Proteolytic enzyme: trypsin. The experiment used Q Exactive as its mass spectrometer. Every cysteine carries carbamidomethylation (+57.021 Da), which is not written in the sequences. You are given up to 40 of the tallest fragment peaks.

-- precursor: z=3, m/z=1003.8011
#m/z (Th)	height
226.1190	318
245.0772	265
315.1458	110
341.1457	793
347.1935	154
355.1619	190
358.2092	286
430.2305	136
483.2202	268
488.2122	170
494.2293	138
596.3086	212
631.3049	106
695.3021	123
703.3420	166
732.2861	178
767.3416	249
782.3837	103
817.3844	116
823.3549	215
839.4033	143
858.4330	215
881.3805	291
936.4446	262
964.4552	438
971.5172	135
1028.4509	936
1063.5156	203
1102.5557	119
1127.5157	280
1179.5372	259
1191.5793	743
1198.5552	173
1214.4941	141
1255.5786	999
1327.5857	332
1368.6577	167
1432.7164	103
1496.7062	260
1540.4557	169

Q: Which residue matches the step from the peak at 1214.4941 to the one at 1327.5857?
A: The step is 113.0916; leucine or isoleucine (L/I) has residue mass 113.0841 and matches it.

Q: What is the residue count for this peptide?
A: 26 residues in total.

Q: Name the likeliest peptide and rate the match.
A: EDFPQDPQEQLWGAIGAVFNSWM[+15.9949]AEK
Reliability: 0.99

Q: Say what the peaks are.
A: 347.1935 -> y3, 494.2293 -> y4, 767.3416 -> y6, 881.3805 -> y7, 1028.4509 -> y8, 1127.5157 -> y9, 1198.5552 -> y10, 1255.5786 -> y11, 1368.6577 -> y12, 1496.7062 -> y14, 245.0772 -> b2, 732.2861 -> b6, 1214.4941 -> b10, 1327.5857 -> b11, 430.2305 -> y4-64, 703.3420 -> y6-64, 817.3844 -> y7-64, 964.4552 -> y8-64, 1063.5156 -> y9-64, 1191.5793 -> y11-64, 1432.7164 -> y14-64, 226.1190 -> int(PQ), 315.1458 -> int(WGA), 341.1457 -> int(PQD), 355.1619 -> int(PQE), 483.2202 -> int(PQEQ), 488.2122 -> int(DFPQ), 596.3086 -> int(PQEQL), 695.3021 -> int(PQDPQE), 782.3837 -> int(PQEQLW)

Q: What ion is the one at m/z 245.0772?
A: The peak at m/z 245.0772 is the ion b2, which here means the first 2 residues (ED), charge 1+.

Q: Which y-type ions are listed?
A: y3, y4, y6, y7, y8, y9, y10, y11, y12 and y14.

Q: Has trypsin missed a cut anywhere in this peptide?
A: Missed cleavages: none.

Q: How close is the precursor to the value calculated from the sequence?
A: Expected m/z 1003.7956; deviation +5.4 ppm.